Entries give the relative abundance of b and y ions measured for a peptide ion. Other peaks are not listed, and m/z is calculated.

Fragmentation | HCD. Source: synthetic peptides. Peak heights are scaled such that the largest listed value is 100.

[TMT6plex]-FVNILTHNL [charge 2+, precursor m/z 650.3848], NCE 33
246.145 : 23 "y2+",
377.239 : 15 "b1+",
383.204 : 85 "y3+",
476.307 : 13 "b2+",
484.251 : 31 "y4+",
527.816 : 59 "b7++",
584.837 : 100 "b8++",
590.350 : 48 "b3+",
597.336 : 6 "y5+",
703.434 : 74 "b4+",
710.420 : 1 "y6+",
816.518 : 72 "b5+",
824.462 : 1 "y7+",
917.566 : 90 "b6+",
923.531 : 1 "y8+",
1054.625 : 4 "b7+"

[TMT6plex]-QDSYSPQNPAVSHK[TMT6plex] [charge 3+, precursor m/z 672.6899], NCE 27
257.171 : 21 "y2++",
300.687 : 25 "y3++",
350.221 : 21 "y4++",
358.229 : 7 "b1+",
376.276 : 43 "y1+",
434.266 : 100 "y6++",
473.256 : 14 "b2+",
491.288 : 32 "y7++",
513.335 : 43 "y2+",
560.288 : 11 "b3+",
600.367 : 100 "y3+",
603.843 : 25 "y9++",
699.435 : 46 "y4+",
723.351 : 18 "b4+",
770.472 : 18 "y5+",
772.407 : 11 "y12++",
810.383 : 100 "b5+",
867.525 : 57 "y6+",
981.568 : 11 "y7+",
1035.495 : 25 "b7+",
1149.537 : 43 "b8+"

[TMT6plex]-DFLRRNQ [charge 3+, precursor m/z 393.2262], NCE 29
147.076 : 4 "y1+",
261.119 : 2 "y2+",
343.706 : 1 "y5++",
345.197 : 100 "b1+",
381.229 : 7 "b4++",
417.241 : 67 "y6++",
459.280 : 8 "b5++",
492.266 : 28 "b2+",
516.301 : 9 "b6++",
573.322 : 1 "y4+",
605.350 : 1 "b3+"

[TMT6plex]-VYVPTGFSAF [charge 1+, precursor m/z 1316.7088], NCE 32
329.239 : 28 "b1+",
492.302 : 100 "b2+",
591.370 : 84 "b3+",
688.423 : 1 "b4+",
726.346 : 15 "y7+",
789.471 : 5 "b5+",
825.414 : 2 "y8+",
846.492 : 5 "b6+",
993.561 : 5 "b7+",
1080.593 : 4 "b8+",
1151.630 : 2 "b9+"

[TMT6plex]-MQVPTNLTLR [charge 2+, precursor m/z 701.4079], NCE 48
175.119 : 56 "y1+",
288.203 : 11 "y2+",
361.211 : 61 "b1+",
389.251 : 5 "y3+",
489.269 : 100 "b2+",
502.335 : 5 "y4+",
588.338 : 57 "b3+",
616.378 : 4 "y5+",
717.425 : 2 "y6+",
786.438 : 7 "b5+",
814.478 : 12 "y7+",
900.481 : 8 "b6+",
913.547 : 3 "y8+",
1041.605 : 3 "y9+"

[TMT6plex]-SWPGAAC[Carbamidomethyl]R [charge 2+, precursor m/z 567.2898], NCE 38
175.119 : 67 "y1+",
316.153 : 5 "y6++",
317.202 : 100 "b1+",
335.150 : 7 "y2+",
406.187 : 5 "y3+",
409.192 : 1 "y7++",
477.224 : 4 "y4+",
503.282 : 52 "b2+",
534.245 : 10 "y5+",
600.334 : 1 "b3+",
631.298 : 66 "y6+",
657.356 : 21 "b4+",
728.393 : 27 "b5+",
799.430 : 17 "b6+",
817.377 : 15 "y7+",
959.461 : 7 "b7+"

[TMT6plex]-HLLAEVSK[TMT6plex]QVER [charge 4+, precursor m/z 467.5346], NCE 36
175.119 : 19 "y1+",
184.118 : 8 "b1++",
240.660 : 10 "b2++",
297.202 : 10 "b3++",
304.162 : 3 "y2+",
332.721 : 8 "b4++",
367.229 : 100 "b1+",
397.242 : 4 "b5++",
403.230 : 3 "y3+",
444.777 : 6 "y5++",
480.313 : 74 "b2+",
488.293 : 36 "y6++",
531.289 : 5 "y4+",
537.827 : 38 "y7++",
593.397 : 8 "b3+",
602.348 : 39 "y8++",
637.867 : 96 "y9++",
664.434 : 7 "b4+",
694.409 : 15 "y10++",
793.477 : 7 "b5+",
975.578 : 2 "y6+"

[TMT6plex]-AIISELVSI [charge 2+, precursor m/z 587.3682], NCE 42
132.102 : 17 "y1+",
219.134 : 31 "y2+",
301.207 : 21 "b1+",
414.291 : 38 "b2+",
527.375 : 31 "b3+",
614.407 : 29 "b4+",
743.450 : 100 "b5+",
856.534 : 21 "b6+"